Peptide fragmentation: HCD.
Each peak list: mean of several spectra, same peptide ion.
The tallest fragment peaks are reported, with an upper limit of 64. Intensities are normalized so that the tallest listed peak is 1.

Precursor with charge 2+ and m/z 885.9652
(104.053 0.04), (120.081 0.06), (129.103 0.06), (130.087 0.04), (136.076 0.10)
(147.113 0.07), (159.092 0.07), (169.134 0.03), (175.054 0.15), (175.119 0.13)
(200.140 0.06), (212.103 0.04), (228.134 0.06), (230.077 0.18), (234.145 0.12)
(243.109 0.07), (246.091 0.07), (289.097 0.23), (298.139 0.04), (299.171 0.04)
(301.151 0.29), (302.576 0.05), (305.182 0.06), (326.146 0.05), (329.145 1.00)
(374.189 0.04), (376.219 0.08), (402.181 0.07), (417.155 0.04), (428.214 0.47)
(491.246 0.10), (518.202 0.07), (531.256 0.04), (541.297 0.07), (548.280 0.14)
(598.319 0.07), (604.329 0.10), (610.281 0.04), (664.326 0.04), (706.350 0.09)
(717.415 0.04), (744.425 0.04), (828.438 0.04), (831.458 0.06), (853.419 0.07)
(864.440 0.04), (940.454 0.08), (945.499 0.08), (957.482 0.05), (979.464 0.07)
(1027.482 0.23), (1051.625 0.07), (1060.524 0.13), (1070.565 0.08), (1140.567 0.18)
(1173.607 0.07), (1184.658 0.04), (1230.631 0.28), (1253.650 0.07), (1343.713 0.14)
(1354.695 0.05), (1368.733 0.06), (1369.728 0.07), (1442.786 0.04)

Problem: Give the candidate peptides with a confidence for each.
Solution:
- [Carbamyl]-ADVVLGLDNNLLDAASK (high, 99%)

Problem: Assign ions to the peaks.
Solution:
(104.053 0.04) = ?, (120.081 0.06) = ?, (129.103 0.06) = y1-H2O, (130.087 0.04) = y1-NH3, (136.076 0.10) = ?
(147.113 0.07) = y1, (159.092 0.07) = ?, (169.134 0.03) = ?, (175.054 0.15) = ?, (175.119 0.13) = ?
(200.140 0.06) = int. NL-CO, (212.103 0.04) = ?, (228.134 0.06) = int. NL, (230.077 0.18) = b2, (234.145 0.12) = y2
(243.109 0.07) = ?, (246.091 0.07) = ?, (289.097 0.23) = ?, (298.139 0.04) = ?, (299.171 0.04) = ?
(301.151 0.29) = a3, (302.576 0.05) = ?, (305.182 0.06) = y3, (326.146 0.05) = ?, (329.145 1.00) = b3
(374.189 0.04) = ?, (376.219 0.08) = y4, (402.181 0.07) = ?, (417.155 0.04) = ?, (428.214 0.47) = b4
(491.246 0.10) = y5, (518.202 0.07) = ?, (531.256 0.04) = ?, (541.297 0.07) = b5, (548.280 0.14) = ?
(598.319 0.07) = b6, (604.329 0.10) = y6, (610.281 0.04) = ?, (664.326 0.04) = ?, (706.350 0.09) = ?
(717.415 0.04) = y7, (744.425 0.04) = ?, (828.438 0.04) = ?, (831.458 0.06) = y8, (853.419 0.07) = ?
(864.440 0.04) = ?, (940.454 0.08) = ?, (945.499 0.08) = y9, (957.482 0.05) = ?, (979.464 0.07) = ?
(1027.482 0.23) = ?, (1051.625 0.07) = ?, (1060.524 0.13) = y10, (1070.565 0.08) = ?, (1140.567 0.18) = ?
(1173.607 0.07) = y11, (1184.658 0.04) = ?, (1230.631 0.28) = y12, (1253.650 0.07) = ?, (1343.713 0.14) = y13
(1354.695 0.05) = ?, (1368.733 0.06) = ?, (1369.728 0.07) = ?, (1442.786 0.04) = y14